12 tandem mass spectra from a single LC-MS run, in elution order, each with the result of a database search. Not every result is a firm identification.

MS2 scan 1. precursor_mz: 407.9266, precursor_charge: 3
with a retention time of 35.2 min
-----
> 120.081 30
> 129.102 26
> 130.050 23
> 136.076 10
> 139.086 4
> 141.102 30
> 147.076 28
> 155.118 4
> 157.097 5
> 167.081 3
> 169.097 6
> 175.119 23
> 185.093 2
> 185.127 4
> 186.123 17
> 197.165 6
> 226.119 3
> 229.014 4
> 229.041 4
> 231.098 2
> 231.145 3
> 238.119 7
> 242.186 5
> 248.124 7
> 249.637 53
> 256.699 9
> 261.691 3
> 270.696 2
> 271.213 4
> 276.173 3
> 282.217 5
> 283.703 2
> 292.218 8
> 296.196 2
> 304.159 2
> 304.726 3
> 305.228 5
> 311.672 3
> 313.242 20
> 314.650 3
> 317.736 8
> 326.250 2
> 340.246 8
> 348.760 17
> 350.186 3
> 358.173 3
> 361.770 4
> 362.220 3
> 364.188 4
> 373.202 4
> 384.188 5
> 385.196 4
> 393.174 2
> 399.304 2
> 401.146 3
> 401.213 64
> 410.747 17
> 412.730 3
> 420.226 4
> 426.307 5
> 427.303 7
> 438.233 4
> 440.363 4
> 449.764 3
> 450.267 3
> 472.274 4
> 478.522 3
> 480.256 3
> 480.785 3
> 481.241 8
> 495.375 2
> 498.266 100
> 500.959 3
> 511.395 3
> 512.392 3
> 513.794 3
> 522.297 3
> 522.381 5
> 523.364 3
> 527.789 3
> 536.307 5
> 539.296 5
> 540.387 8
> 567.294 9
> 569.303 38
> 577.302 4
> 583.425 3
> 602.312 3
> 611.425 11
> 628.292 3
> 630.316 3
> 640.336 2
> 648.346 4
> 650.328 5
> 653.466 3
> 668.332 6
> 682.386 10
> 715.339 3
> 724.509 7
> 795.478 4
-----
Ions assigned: y1 +R 175.119, y2 +E 304.159, y3 +P 401.213, y4 +P 498.266, y4²⁺ 249.637, y5 +A 569.303, y6 +I 682.386, y7 +I 795.478, b2 +KI 242.186, b3 +K(+57.02) 427.303, b4 +I 540.387, b4²⁺ 270.696, b5 +I 653.466, b6 +A 724.509, y3-NH3 384.188, y4-H2O 480.256, y4-NH3 481.241, b4-H2O 522.381, b4-NH3 523.364, b4-H2O²⁺ 261.691, a3 399.304, a4 512.392, AP-CO internal 141.102, AP internal 169.097, IA internal 185.127
Assignment: KIK(+57.02)IIAPPER [unlikely]; alternatively (+57.02)-KIKIIAPPER [unlikely]; alternatively K(+57.02)IKIIAPPER [unlikely]
Localization is not certain.

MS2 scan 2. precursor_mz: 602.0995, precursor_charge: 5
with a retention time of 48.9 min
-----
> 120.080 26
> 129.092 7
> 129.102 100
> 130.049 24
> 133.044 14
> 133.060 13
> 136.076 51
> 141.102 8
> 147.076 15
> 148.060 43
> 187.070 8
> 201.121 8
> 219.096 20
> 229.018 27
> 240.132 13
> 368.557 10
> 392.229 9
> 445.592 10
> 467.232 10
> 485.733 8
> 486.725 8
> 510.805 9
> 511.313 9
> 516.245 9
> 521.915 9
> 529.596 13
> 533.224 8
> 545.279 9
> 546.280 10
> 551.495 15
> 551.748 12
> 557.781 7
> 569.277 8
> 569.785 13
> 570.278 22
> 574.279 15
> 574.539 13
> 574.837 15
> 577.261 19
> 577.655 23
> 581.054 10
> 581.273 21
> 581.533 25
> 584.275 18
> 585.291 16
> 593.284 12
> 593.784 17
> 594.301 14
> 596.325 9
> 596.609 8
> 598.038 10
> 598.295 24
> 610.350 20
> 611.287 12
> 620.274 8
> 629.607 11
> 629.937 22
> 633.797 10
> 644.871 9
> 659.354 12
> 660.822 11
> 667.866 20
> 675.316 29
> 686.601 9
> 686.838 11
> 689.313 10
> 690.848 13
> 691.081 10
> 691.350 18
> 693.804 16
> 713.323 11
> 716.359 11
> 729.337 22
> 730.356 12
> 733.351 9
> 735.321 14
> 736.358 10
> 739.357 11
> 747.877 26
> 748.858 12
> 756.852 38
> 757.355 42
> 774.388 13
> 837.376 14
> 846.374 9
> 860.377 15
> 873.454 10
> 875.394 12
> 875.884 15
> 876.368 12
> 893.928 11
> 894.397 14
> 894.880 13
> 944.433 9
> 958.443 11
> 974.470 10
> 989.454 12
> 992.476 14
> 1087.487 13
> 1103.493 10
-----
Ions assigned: y1 +E 148.060, y2 +A 219.096, y8 992.476, y9²⁺ +V 546.280, y11²⁺ +EE 675.316, y12²⁺ +Y 756.852, y14²⁺ +N(+0.98)C(+57.02) 894.397, y15³⁺ +A 620.274, b9²⁺ 510.805, b10²⁺ +Q 574.837, b11²⁺ +A 610.350, b12²⁺ +N(+0.98) 667.866, b12³⁺ 445.592, b13²⁺ +C(+57.02) 747.877, b15²⁺ +YE 893.928, b16²⁺ +E 958.443, y1-H2O 130.049, y7-H2O 846.374, y8-H2O 974.470, b12-NH3²⁺ 659.354, b13-NH3²⁺ 739.357, immonium C(cam) 133.044, immonium Y 136.076, y12²⁺ iso1 757.355
Assignment: KLTGIKHELQAN(+0.98)C(+57.02)YEEVKDRC(+57.02)TLAE [probable]
Formula: C127H208N36O44S2
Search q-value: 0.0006

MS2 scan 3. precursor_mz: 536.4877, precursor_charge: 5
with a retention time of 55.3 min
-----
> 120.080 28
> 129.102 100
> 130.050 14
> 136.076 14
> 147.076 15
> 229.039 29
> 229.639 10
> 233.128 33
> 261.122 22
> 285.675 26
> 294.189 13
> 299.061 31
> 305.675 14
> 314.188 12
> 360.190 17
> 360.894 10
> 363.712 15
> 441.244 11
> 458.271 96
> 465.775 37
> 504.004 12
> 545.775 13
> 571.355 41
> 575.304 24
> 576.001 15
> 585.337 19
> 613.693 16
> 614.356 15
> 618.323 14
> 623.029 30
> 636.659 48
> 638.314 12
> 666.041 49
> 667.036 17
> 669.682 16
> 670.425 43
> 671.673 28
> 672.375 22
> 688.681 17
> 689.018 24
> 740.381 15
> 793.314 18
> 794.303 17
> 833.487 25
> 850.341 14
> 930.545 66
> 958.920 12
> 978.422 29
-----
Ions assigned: y4 458.271, y4²⁺ 229.639, y5 +L 571.355, y6 +V 670.425, y7 +Y 833.487, y8 +P 930.545, y8²⁺ 465.775, y17³⁺ 636.659, y18³⁺ +V 669.682, y19³⁺ +G 688.681, b2²⁺ +KK 129.102, y4-NH3 441.244, PY-CO internal 233.128, PY internal 261.122, PYV internal 360.190, immonium Y 136.076, y19³⁺ iso1 689.018
Assignment: KKMNLGVGAYRDDN(+0.98)GKPYVLPSVR [likely]; alternatively KKMN(+0.98)LGVGAYRDDNGKPYVLPSVR [unlikely]
Localization is not certain.

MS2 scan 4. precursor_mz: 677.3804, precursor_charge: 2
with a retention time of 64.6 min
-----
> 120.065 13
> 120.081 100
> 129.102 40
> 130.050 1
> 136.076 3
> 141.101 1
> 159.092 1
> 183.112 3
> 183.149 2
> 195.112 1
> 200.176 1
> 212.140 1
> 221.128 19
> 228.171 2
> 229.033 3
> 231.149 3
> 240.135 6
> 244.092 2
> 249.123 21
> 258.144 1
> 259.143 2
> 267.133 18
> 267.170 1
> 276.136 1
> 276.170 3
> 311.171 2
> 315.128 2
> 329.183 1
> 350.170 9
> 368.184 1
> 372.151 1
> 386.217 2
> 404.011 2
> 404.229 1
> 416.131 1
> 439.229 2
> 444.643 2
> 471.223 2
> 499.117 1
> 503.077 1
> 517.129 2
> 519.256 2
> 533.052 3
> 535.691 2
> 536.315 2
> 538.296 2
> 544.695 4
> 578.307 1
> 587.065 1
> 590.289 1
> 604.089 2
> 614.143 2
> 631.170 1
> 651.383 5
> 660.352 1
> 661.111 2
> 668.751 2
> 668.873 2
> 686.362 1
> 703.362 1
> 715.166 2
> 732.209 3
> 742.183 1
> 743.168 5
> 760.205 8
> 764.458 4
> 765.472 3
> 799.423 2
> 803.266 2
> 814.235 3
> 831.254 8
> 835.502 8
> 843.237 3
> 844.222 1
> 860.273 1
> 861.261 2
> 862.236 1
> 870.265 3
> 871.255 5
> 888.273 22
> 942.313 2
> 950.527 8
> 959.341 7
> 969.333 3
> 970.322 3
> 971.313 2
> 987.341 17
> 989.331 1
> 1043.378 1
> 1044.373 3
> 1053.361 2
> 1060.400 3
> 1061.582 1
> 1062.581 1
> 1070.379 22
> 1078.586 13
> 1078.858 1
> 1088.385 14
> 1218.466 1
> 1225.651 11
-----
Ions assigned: y1 +T 120.065, y3 +RY 439.229, y4 +V 538.296, y5 +L 651.383, y6 +L 764.458, y7 +A 835.502, y8 +N(+0.98) 950.527, y9 +Q 1078.586, y10 +F 1225.651, b2 +KF 276.170, b3 +Q 404.229, b4 +N(+0.98) 519.256, b5 +A 590.289, b9²⁺ 536.315, b2-NH3 259.143, b3-H2O 386.217, b7-NH3 799.423, precursor-NH3²⁺ 668.873, QN(+0.98)A internal 315.128, immonium F 120.081, immonium Y 136.076
Assignment: KFQN(+0.98)ALLVRYT [confident]
Formula: C63H100N16O17
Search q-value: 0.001

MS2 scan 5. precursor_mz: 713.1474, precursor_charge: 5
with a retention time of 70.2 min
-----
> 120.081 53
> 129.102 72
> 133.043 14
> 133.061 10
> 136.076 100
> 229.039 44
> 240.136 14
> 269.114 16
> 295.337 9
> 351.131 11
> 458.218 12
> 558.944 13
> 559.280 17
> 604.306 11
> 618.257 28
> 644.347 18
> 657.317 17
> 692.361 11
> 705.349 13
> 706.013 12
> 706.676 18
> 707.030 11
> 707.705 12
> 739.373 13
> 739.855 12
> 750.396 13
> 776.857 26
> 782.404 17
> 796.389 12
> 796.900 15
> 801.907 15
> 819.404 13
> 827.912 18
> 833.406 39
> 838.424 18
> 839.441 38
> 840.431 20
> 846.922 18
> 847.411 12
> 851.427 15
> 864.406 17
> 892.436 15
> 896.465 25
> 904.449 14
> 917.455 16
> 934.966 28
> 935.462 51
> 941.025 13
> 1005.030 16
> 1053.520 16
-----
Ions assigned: y7 847.411, y17²⁺ 935.462, y24³⁺ 892.436, b5 618.257, b12²⁺ 739.373, b13²⁺ +N 796.389, b14²⁺ +T 846.922, b15²⁺ +V 896.465, b19²⁺ 1053.520, y14-H2O²⁺ 776.857, b14-NH3²⁺ 838.424, immonium C(cam) 133.043, immonium Y 136.076
Assignment: KC(+57.02)DVDIRKDLYANTVLSGGTTM(+15.99)YPGIAD(+57.02)RMQ [unlikely]; alternatively KC(+57.02)DVDIRKDLYANTVLSGGTTM(+15.99)YPGIADRM(+57.02)Q [unlikely]
Localization is not certain.

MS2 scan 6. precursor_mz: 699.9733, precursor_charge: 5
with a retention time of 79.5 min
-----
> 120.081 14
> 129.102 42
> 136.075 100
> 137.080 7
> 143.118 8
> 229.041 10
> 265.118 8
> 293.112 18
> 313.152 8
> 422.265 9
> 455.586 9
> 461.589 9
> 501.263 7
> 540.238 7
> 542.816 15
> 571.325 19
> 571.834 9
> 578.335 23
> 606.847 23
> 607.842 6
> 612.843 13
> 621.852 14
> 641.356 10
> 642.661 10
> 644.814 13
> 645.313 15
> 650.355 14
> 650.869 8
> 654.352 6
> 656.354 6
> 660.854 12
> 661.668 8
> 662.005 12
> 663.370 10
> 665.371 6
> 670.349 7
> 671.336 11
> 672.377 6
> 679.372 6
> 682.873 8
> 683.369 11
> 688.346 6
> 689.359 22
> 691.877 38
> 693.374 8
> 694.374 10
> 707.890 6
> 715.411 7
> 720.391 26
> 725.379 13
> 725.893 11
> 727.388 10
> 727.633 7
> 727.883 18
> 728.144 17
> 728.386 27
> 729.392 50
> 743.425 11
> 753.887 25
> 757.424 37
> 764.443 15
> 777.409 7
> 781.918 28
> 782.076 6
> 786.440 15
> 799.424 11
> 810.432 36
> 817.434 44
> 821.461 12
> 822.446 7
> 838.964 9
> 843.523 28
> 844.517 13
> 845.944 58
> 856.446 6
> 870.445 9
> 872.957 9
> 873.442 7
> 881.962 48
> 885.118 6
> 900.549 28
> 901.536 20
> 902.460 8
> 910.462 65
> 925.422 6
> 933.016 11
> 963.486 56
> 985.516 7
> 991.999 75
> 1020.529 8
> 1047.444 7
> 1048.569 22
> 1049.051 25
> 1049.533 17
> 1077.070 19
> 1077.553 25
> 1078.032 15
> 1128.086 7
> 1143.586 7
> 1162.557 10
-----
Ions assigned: y6 764.443, y11²⁺ 660.854, y12²⁺ +E 725.379, y13²⁺ +L 781.918, y14²⁺ +A 817.434, y15²⁺ +E(+57.02) 910.462, y16²⁺ +Y 991.999, y16³⁺ 661.668, y18²⁺ +GI 1077.070, y24³⁺ 885.118, b8 843.523, b8²⁺ 422.265, b11²⁺ +PSG 542.816, b12²⁺ +A 578.335, b13²⁺ +S 621.852, b14²⁺ +T 672.377, b16²⁺ +GI 757.424, b17²⁺ +Y 838.964, b13-H2O²⁺ 612.843, b14-H2O²⁺ 663.370, b15-H2O²⁺ 691.877, PSGA internal 313.152, immonium F 120.081, immonium Y 136.075, immonium Y iso1 137.080, y16³⁺ iso1 662.005
Assignment: KGLFRAAVPSGASTGIYE(+57.02)ALELRDGDKQRYLG [unlikely]; alternatively KGLFRAAVPSGASTGIYEALE(+57.02)LRDGDKQRYLG [unlikely]; alternatively KGLFRAAVPSGASTGIYEALELRDGD(+57.02)KQRYLG [unlikely]; alternatively KGLFRAAVPSGASTGIYEALELRD(+57.02)GDKQRYLG [unlikely]
Localization is not certain.

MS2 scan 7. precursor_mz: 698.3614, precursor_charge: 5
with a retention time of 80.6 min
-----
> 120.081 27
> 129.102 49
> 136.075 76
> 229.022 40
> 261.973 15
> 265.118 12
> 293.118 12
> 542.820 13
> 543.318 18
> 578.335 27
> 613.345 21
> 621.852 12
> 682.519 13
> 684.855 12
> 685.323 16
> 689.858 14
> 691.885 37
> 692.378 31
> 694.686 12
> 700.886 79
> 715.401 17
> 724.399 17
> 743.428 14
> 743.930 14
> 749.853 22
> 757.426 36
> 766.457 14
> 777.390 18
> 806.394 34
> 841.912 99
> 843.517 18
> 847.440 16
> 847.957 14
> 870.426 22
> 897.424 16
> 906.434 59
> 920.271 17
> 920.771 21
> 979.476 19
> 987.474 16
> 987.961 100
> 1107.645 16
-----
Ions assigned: y11²⁺ 685.323, y12²⁺ +E 749.853, y13²⁺ +L 806.394, y14²⁺ +A 841.912, y15²⁺ +E 906.434, y16²⁺ +Y 987.961, b8 843.517, b11²⁺ +PSG 542.820, b12²⁺ +A 578.335, b13²⁺ +S 621.852, b15²⁺ +TG 700.886, b16²⁺ +I 757.426, y15-H2O²⁺ 897.424, b13-NH3²⁺ 613.345, b15-H2O²⁺ 691.885, b15-NH3²⁺ 692.378, immonium F 120.081, immonium Y 136.075, b11²⁺ iso1 543.318
Assignment: KGLFRAAVPSGASTGIYEALELRDN(+0.98)DKTRYMG [likely]

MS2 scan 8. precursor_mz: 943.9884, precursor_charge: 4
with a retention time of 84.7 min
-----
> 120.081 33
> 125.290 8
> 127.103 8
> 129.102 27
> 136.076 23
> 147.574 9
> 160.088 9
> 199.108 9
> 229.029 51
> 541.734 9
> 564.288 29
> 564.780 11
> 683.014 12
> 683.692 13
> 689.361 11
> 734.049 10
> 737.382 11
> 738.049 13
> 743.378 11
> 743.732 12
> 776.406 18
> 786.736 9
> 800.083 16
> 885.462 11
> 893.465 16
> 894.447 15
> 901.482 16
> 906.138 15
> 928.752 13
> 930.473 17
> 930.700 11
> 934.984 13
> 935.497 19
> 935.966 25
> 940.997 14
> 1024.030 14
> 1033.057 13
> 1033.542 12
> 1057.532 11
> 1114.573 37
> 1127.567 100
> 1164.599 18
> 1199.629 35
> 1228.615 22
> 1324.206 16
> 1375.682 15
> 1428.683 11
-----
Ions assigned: y9 901.482, y11 +PE 1127.567, y11²⁺ 564.288, y12 +T 1228.615, y13 +F 1375.682, b17²⁺ 940.997, b20²⁺ +PSY 1114.573, b20³⁺ 743.378, b21³⁺ +V 776.406, b22²⁺ +A 1199.629, b22³⁺ 800.083, b19-H2O²⁺ 1024.030, TP internal 199.108, immonium F 120.081, immonium Y 136.076
Assignment: KN(+0.98)GRVEIIANDQGNRITPSYVAFTPEGERLIGDAA [unlikely]; alternatively KNGRVEIIAN(+0.98)DQGNRITPSYVAFTPEGERLIGDAA [unlikely]; alternatively KNGRVEIIANDQGN(+0.98)RITPSYVAFTPEGERLIGDAA [unlikely]
Localization is not certain.

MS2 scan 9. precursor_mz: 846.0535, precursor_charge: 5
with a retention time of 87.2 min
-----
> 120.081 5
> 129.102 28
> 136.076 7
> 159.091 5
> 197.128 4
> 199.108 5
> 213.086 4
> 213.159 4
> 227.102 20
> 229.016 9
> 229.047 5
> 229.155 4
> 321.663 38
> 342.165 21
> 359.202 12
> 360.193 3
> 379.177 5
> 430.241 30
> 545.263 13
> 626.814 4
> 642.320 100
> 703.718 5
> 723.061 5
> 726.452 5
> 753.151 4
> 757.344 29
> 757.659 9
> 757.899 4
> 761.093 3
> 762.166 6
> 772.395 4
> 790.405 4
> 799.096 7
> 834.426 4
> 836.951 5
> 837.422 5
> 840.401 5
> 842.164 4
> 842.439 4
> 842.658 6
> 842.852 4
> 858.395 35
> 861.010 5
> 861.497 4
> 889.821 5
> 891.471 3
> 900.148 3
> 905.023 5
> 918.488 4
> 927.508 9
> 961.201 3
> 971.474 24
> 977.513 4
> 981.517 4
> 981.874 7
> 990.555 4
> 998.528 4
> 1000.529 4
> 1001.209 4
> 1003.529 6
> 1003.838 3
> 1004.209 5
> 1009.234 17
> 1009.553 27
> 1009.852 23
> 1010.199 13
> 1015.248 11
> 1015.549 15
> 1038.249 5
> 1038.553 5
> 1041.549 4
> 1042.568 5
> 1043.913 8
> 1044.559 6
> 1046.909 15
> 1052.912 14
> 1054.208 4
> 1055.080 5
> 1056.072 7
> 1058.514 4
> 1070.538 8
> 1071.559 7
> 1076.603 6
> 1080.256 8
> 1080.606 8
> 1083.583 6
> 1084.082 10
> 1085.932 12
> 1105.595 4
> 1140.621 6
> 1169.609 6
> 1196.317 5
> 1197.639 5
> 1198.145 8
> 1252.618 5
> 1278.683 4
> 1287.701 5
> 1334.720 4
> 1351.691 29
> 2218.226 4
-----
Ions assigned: y3 +PSR 359.202, y4 +A 430.241, y5 +D 545.263, y6 +P 642.320, y6²⁺ 321.663, y7 +D 757.344, y7²⁺ 379.177, y8 +T 858.395, y9 +L 971.474, y10 +V 1070.538, b15²⁺ 861.010, b18²⁺ +SWD 1055.080, b18³⁺ 703.718, b19²⁺ +G 1083.583, b21²⁺ +LD 1197.639, b26³⁺ 981.517, b28³⁺ +TL 1052.912, b29³⁺ +V 1085.932, y14-NH3²⁺ 772.395, precursor-H2O⁵⁺ 842.439, precursor-NH3⁵⁺ 842.658, TP internal 199.108, DP internal 213.086, VL internal 213.159, immonium Y 136.076, immonium W 159.091, precursor-NH3⁵⁺ iso1 842.852, b19²⁺ iso1 1084.082, b21²⁺ iso1 1198.145
Assignment: KVLTPTQVK(+57.02)NRPTSISWDGLDSGKLYTLVLTDPDAPSR [unlikely]

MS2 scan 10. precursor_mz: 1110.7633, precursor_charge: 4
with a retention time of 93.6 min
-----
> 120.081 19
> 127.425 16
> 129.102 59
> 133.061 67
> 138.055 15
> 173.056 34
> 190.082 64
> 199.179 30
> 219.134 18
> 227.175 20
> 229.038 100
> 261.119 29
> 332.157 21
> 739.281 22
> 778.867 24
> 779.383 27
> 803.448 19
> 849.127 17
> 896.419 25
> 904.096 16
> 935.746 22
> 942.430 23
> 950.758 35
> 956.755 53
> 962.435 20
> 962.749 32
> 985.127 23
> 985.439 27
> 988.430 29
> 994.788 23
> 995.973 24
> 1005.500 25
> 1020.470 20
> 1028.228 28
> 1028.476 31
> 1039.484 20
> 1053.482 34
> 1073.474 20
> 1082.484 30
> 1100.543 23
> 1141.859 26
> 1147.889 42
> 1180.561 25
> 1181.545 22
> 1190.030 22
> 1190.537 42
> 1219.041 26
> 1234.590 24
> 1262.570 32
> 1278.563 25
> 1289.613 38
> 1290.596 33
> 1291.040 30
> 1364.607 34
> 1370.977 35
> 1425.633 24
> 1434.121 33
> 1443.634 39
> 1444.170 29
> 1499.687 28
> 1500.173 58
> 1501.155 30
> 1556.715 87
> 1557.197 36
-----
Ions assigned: y1 +N 133.061, y2 +G 190.082, y3 +A 261.119, y4 +A 332.157, y7 +YN(+0.98)E 739.281, y21²⁺ 1190.030, y27²⁺ 1500.173, b6 803.448, b8 +SD 1005.500, b13 1556.715, b13²⁺ 778.867, b32³⁺ 1234.590, y2-NH3 173.056, y21-NH3²⁺ 1181.545, y22-H2O²⁺ 1262.570, y26-NH3²⁺ 1434.121, b23-NH3²⁺ 1278.563, immonium F 120.081, y21²⁺ iso1 1190.537
Assignment: KFWEVISDEHGIDPTGSYHGDSDLQLERINVYYN(+0.98)EAAGN [possible]; alternatively KFWEVISDEHGIDPTGSYHGDSDLQLERIN(+0.98)VYYNEAAGN [unlikely]; alternatively KFWEVISDEHGIDPTGSYHGDSDLQ(+0.98)LERINVYYNEAAGN [unlikely]
Localization is not certain.

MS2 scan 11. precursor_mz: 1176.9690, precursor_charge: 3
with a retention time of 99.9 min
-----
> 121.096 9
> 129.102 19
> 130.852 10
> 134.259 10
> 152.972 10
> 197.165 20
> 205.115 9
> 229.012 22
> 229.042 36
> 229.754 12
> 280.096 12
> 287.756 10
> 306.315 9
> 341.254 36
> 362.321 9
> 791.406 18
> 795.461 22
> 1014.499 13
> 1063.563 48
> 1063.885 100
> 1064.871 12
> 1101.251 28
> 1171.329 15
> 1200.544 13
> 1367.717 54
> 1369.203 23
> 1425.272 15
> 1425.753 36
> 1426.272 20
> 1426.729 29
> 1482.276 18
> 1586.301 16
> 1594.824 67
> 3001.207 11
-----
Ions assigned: y6 791.406, y25²⁺ 1367.717, y29²⁺ 1594.824, y30³⁺ +I 1101.251, b3 +KVI 341.254, b7 795.461, y29-NH3²⁺ 1586.301
Assignment: KVIPELN(+0.98)GKLTGMAFRVPTANVSVVDLTC(+57.02)RLE [possible]

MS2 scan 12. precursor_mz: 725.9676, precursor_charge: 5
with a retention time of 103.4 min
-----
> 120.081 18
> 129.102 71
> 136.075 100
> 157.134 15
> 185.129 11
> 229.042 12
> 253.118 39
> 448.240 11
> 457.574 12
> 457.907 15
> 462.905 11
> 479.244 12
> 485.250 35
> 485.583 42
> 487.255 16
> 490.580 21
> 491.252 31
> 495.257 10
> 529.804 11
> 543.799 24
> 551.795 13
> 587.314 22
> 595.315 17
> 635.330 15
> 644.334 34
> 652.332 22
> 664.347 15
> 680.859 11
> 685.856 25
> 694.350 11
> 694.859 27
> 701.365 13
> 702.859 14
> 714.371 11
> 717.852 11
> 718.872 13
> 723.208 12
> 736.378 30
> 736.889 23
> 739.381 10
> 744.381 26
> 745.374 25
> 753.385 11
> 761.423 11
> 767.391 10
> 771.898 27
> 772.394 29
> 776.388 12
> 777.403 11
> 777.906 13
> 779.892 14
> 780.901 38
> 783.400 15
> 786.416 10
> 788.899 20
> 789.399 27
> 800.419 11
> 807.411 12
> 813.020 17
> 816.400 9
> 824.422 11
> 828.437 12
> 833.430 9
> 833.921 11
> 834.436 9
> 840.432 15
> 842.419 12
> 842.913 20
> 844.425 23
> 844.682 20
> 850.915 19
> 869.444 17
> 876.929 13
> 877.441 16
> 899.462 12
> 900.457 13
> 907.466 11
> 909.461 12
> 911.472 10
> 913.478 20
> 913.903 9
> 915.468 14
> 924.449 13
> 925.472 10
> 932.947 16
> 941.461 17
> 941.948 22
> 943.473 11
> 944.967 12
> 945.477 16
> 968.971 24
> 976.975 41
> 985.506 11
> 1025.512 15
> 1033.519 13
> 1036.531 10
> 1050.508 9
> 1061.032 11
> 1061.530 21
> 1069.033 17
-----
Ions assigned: y2 +YA 253.118, y16²⁺ 968.971, y17²⁺ +I 1025.512, y18²⁺ +A 1061.032, b8²⁺ 495.257, b9²⁺ +L 551.795, b10²⁺ +S 595.315, b11²⁺ +N 652.332, b12²⁺ +T 702.859, b13²⁺ +T 753.385, b14²⁺ +A 788.899, b17²⁺ +IAE 945.477, y15-H2O²⁺ 924.449, b12-NH3²⁺ 694.350, b13-H2O²⁺ 744.381, b14-H2O²⁺ 779.892, immonium F 120.081, immonium Y 136.075, b14²⁺ iso1 789.399, y18²⁺ iso1 1061.530
Assignment: KVQRAVC(+57.02)M(+15.99)LSNTTAIAEAWARLDHKFDLMYA [unlikely]; alternatively KVQRAVC(+57.02)MLSNTTAIAEAWARLDHKFDLM(+15.99)YA [unlikely]
Localization is not certain.

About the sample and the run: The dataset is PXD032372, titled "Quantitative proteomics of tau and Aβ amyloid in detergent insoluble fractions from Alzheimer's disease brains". Sample source (organism): Homo sapiens. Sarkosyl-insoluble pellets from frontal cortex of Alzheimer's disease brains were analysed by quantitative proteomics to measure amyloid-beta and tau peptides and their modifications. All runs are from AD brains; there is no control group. The peptides come from proteins digested with Lys-N. Instrument: Orbitrap Eclipse, HCD.